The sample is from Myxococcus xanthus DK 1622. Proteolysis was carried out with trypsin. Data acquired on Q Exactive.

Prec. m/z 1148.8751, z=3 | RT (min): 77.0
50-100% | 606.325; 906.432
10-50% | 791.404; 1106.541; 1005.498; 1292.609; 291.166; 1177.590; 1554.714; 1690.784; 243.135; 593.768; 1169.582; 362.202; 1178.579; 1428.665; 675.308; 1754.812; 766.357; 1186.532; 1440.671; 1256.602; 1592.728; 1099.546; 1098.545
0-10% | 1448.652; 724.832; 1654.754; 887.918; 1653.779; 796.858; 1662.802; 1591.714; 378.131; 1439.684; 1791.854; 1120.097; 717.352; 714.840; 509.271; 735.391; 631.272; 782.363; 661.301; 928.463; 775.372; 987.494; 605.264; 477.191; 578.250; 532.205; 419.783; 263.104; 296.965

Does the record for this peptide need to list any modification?
The answer is no.

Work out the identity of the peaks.
291.17 (y3+ +GSK); 362.20 (y4+ +A); 509.27 (y5+ +F); 606.33 (y6+ +P); 791.40 (y8+ +GQ); 906.43 (y9+ +D); 1005.50 (y10+ +V); 1106.54 (y11+ +T); 1177.59 (y12+ +A); 1292.61 (y13+ +D); 1439.68 (y14+ +F); 1554.71 (y15+ +D); 1653.78 (y16+ +V); 1754.81 (y17+ +T); 243.14 (b2+ +LE); 1098.55 (b10+); 1169.58 (b11+ +A); 1256.60 (b12+ +S); 1428.67 (b14+ +GD); 714.84 (b14++); 1591.71 (b15+ +Y); 1690.78 (b16+ +V); 1791.85 (b17+ +T); 717.35 (y7-NH3+); 987.49 (y10-H2O+); 1592.73 (y31-H2O++); 887.92 (b17-NH3++); 1662.80 (a16+); 263.10 (internal-DF); 378.13 (internal-DFD); 1099.55 (b10+ isotope)

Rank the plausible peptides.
{"LEPVTDRDTAASGDYVTVDFDATVDGQPFAGSK": "very high"}

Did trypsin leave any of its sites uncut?
After R7; 1 in total.

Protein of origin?
Trigger factor (tig, Q1DAT1), residues 151 to 183.

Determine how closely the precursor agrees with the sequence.
The expected m/z is 1148.8741, making the error +0.9 ppm.